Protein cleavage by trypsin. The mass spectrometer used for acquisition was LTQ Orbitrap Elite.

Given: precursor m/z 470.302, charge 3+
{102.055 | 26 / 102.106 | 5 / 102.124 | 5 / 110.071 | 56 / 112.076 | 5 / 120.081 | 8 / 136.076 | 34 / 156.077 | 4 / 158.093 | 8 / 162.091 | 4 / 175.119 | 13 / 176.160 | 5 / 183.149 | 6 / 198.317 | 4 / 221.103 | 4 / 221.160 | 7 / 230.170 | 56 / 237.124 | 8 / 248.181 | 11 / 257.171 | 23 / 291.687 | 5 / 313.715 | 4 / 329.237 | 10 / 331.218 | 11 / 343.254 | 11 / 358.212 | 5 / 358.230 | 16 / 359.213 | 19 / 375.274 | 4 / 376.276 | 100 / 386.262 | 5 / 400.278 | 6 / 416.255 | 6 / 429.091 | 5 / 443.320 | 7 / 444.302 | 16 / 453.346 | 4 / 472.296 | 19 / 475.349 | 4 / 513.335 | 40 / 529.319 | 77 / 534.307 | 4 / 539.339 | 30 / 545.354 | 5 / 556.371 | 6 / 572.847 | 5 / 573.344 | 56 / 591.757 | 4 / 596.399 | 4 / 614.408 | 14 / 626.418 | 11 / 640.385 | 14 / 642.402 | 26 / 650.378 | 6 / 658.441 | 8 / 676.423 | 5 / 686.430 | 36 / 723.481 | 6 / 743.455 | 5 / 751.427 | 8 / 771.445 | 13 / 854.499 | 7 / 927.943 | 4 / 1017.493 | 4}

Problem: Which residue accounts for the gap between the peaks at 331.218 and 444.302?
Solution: The separation is 113.084, consistent with leucine or isoleucine (L/I) at residue mass 113.084.

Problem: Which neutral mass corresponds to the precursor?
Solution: That works out to 1407.884 Da: (m/z − 1.00728) × 3.

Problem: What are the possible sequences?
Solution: [TMT6plex]-TLELPLHK[TMT6plex] 99%

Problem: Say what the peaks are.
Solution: y1 at 376.276, y2 at 513.335, y2(2+) at 257.171, y3 at 626.418, y3(2+) at 313.715, b1 at 331.218, b2 at 444.302, b3 at 573.344, b4 at 686.430, a3 at 545.354, Imm-E at 102.055, Imm-H at 110.071, cleaved tag at 230.170

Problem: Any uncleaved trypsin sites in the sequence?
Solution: Zero missed sites.

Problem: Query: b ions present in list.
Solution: b1, b2, b3 and b4.